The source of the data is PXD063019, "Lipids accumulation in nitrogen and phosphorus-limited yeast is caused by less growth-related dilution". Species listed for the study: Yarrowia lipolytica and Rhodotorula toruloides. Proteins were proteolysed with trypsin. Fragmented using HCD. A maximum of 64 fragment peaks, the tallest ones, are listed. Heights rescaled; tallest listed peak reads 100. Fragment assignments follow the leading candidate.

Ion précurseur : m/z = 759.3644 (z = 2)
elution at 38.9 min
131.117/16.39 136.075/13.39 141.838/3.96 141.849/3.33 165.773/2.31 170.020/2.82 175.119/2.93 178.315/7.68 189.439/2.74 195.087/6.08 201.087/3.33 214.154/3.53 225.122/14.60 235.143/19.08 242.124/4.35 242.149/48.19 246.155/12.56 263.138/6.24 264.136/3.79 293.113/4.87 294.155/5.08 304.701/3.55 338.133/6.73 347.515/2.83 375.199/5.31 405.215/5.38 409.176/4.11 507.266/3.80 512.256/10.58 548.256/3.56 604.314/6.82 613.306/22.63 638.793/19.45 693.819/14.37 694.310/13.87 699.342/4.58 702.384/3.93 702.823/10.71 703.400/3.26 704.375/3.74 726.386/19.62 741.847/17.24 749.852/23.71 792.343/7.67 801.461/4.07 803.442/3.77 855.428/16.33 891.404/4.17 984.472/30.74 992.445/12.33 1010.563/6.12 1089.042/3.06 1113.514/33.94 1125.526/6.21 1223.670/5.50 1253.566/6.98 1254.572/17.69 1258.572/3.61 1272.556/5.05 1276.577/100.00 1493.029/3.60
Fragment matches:
y1 +R	175.119
y2 +A	246.155
y3 +E	375.199
y4 +H	512.256
y5 +T	613.306
y6 +L	726.386
y7 +E	855.428
y8 +E	984.472
y9 +E	1113.514
y10 +Y	1276.577
y10++	638.793
y11++ +Q	702.823
b2 +LQ	242.149
b3 +Y	405.215
b6 +EEE	792.343
b10	1272.556
y9-H2O++	548.256
y10-H2O	1258.572
y11-H2O++	693.819
y11-NH3++	694.310
b2-NH3	225.122
b9-H2O	1125.526
b10-H2O	1254.572
a2	214.154
int EA	201.087
int YE	293.113
Y immonium	136.075
Matches:
1. LQYEEELTHEAR (confidence 99%)
Theoretical neutral mass: 1516.7158 Da; Precursor mass error: -1.0 ppm; Explained intensity: 67%; Measured neutral mass: 1516.714 Da; Order taken from the database: none